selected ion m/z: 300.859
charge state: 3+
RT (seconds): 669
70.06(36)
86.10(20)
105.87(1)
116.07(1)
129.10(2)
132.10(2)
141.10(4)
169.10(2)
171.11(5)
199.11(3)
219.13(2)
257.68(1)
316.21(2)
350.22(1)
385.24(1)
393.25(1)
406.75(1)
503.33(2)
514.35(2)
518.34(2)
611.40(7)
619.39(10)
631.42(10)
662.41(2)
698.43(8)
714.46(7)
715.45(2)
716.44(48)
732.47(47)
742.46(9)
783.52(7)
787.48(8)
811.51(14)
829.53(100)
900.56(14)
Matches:
#1 APTKRKSL (almost certain)
Modified residues: none | Explained intensity: 76% | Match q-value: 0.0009 | From protein: Proliferation marker protein Ki-67 (MKI67, P46013) | Species: Homo sapiens | Residues the ladder does not order: R5-K6
Ions assigned: 132.10 -> y1; 219.13 -> y2; 503.33 -> y4; 631.42 -> y5; 316.21 -> y5^2; 732.47 -> y6; 829.53 -> y7; 169.10 -> b2; 385.24 -> b7^2; 714.46 -> y6-H2O; 715.45 -> y6-NH3; 811.51 -> y7-H2O; 406.75 -> y7-NH3^2; 141.10 -> a2; 900.56 -> precursor; 171.11 -> int. PT-CO; 199.11 -> int. PT; 514.35 -> int. TKRK; 611.40 -> int. PTKRK; 698.43 -> int. PTKRKS; 70.06 -> Imm-P; 86.10 -> Imm-L/I

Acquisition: Biological source: Homo sapiens. The workflow contained no protease digestion step. Measured on orbitrap.